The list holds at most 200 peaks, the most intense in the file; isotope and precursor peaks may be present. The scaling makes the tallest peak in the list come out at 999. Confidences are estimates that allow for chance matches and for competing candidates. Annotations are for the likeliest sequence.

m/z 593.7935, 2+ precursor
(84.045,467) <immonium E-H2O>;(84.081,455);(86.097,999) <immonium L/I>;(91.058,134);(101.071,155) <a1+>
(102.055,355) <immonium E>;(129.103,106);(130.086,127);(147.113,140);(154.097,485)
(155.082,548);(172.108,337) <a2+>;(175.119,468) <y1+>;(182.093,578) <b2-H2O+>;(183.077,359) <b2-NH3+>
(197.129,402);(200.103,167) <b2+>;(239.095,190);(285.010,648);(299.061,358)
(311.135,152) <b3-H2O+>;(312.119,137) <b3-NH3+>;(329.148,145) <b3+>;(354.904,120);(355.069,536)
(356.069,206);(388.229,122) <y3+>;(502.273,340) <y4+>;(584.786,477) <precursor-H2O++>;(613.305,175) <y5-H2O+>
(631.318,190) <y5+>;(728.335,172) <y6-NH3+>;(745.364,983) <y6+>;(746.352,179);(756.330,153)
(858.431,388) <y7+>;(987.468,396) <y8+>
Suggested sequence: QAEINENNVR
Estimated confidence: 0.99
Competing matches: -
Precursor mass error: -1.2 ppm; Backbone bonds with an ion: 7 of 9; From protein: MAP3K12-binding inhibitory protein 1 (MBIP, Q9NS73); Observed mass: 1185.572 Da

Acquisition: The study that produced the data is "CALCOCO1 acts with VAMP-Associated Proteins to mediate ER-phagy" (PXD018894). Sample from Homo sapiens. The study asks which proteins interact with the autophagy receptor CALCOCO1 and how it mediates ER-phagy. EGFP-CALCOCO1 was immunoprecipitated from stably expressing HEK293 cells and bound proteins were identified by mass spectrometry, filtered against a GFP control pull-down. The sample: strain: Flp-In T-REx HEK293; material: cell lysate; genotype: stable expression of EGFP-CALCOCO1; treatment: bait: EGFP-CALCOCO1; extract: GFP immunoprecipitate. The proteins had been digested by trypsin. Acquisition details: instrument Q Exactive, fragmentation HCD.